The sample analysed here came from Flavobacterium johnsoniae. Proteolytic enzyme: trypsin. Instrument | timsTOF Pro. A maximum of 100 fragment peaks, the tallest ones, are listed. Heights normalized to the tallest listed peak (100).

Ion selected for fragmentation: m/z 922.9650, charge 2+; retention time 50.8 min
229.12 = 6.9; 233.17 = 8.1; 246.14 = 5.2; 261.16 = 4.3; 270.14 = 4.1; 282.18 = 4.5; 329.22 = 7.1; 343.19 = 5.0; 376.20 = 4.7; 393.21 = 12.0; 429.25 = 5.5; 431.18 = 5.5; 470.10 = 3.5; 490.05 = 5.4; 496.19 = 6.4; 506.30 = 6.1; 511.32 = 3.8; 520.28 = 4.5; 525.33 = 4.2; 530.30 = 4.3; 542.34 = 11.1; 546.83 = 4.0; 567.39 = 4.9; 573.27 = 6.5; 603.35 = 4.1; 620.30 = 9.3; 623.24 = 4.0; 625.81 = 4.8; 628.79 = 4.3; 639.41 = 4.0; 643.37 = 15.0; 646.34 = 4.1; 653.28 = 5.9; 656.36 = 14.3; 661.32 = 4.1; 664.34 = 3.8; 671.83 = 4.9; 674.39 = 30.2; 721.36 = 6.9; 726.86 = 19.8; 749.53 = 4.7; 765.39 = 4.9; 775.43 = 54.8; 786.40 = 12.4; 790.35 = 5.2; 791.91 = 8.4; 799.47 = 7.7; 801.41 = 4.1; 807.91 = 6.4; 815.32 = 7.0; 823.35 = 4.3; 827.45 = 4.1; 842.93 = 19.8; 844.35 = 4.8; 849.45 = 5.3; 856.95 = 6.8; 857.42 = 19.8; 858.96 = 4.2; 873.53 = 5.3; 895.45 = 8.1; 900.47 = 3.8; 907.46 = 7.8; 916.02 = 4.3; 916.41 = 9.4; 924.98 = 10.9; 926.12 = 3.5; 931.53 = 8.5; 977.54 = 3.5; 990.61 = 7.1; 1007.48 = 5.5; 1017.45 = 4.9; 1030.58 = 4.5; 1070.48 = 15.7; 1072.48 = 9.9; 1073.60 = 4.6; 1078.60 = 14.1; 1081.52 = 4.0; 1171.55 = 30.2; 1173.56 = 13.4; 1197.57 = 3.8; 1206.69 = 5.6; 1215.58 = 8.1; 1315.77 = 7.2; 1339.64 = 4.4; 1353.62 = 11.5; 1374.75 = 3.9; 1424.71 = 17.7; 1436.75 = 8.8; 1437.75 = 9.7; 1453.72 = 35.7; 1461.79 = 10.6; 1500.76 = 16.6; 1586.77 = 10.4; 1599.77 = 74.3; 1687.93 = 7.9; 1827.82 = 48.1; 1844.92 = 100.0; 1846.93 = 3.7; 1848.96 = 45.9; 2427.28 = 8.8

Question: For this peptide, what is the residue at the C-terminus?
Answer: N, asparagine.

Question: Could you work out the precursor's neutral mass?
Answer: Using (m/z − 1.00728) × 2, the mass is 1843.915 Da.

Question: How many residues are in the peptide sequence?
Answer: Its length is 17 residues.

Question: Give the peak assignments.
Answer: 229.12 = y2-17, 246.14 = y2, 270.14 = int(TPA), 282.18 = int(PAL), 393.21 = y3, 506.30 = y4, 625.81 = b12-18^2, 661.32 = b13-18^2, 674.39 = y6, 726.86 = b14^2, 775.43 = y7, 856.95 = b16^2, 931.53 = y9, 1030.58 = y10, 1070.48 = b10, 1171.55 = b11, 1339.64 = b13, 1599.77 = b15, 1844.92 = precursor

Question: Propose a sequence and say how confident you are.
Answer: YKGDGMYVGVTPALFIN (secure)

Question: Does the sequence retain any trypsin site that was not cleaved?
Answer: Missed after K2; count 1.

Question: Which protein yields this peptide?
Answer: Outer membrane protein beta-barrel domain-containing protein (SAMN05444388_101417, O30488), residues 131 to 147.

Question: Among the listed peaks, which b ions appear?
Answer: b10, b11, b13, b14, b15 and b16.

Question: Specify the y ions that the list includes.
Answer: y2, y3, y4, y6, y7, y9 and y10.